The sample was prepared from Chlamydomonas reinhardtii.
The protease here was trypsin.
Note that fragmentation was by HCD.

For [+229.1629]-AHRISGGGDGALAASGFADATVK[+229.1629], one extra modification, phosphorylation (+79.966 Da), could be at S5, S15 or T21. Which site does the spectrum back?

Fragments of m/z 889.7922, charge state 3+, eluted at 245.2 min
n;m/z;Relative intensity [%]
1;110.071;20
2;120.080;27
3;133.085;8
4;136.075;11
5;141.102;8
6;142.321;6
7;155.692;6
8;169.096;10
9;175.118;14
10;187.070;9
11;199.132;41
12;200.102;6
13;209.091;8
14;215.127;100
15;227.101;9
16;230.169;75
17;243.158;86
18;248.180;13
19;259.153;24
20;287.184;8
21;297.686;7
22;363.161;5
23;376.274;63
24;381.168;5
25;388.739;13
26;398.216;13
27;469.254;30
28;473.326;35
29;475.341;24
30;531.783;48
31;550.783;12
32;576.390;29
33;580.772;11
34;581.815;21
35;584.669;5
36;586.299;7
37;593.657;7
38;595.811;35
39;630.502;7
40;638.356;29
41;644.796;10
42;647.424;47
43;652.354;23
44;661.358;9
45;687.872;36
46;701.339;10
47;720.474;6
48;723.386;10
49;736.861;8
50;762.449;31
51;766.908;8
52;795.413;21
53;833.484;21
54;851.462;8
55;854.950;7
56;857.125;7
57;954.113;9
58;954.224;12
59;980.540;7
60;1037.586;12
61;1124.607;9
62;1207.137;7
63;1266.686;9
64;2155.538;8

[+229.1629]-AHRIS[+79.9663]GGGDGALAASGFADATVK[+229.1629], modified at S5. A fit to b9^2 at 580.772, b11^2 at 644.796 and b12^2 at 701.339 is obtained with S5 and not with S15. y3 at 576.390, y4 at 647.424 and y5 at 762.449 can be matched with the modification on S5, but not with it on T21.

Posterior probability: 99%
Peak labels: 110.07 Imm-H; 120.08 Imm-F; 187.07 internal-AD; 230.17 cleaved tag; 297.69 b3^2; 363.16 internal-ASGF; 376.27 y1; 388.74 b5-H3PO4^2; 475.34 y2; 531.78 b9-H3PO4^2; 576.39 y3; 580.77 b9^2; 595.81 b11-H3PO4^2; 644.80 b11^2; 647.42 y4; 652.35 b12-H3PO4^2; 687.87 b13-H3PO4^2; 701.34 b12^2; 723.39 b14-H3PO4^2; 736.86 b13^2; 762.45 y5; 766.91 b15-H3PO4^2; 795.41 b16-H3PO4^2; 833.48 y6; 857.13 parent-H3PO4^3; 980.54 y7; 1037.59 y8; 1124.61 y9; 1266.69 y11